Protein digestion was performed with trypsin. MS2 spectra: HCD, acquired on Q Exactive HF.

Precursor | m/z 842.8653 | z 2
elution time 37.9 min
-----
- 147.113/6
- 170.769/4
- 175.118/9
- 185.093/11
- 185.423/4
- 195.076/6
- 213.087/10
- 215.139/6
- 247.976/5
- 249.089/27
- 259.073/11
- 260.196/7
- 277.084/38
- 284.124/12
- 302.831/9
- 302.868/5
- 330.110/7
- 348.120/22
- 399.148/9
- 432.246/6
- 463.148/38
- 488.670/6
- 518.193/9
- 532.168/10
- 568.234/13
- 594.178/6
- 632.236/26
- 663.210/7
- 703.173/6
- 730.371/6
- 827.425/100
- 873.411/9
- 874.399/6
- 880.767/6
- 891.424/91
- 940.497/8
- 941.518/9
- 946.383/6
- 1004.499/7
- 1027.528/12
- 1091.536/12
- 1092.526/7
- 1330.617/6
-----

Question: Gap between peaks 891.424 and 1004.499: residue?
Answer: Subtraction gives 113.075, which matches the residue mass of leucine or isoleucine (L/I) (113.084).

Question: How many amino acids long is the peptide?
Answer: 15 residues in total.

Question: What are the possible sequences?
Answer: M[+15.9949]EADMSIPSM[+15.9949]QGDLK (99%)

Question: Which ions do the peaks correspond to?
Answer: y1 147.113 | internal PS 185.093 | b2-CH4SO 213.087 | a2 249.089 | b2-H2O 259.073 | y2 260.196 | b2 277.084 | b3-CH4SO 284.124 | b3-H2O 330.110 | b3 348.120 | b4-CH4SO 399.148 | y4 432.246 | b4 463.148 | b5 594.178 | internal PSM[+15.9949]QGD 632.236 | b6-H2O 663.210 | y7-CH4SO 730.371 | y8-CH4SO 827.425 | y8-H2O 873.411 | y8-NH3 874.399 | y8 891.424 | y9 1004.499 | y10 1091.536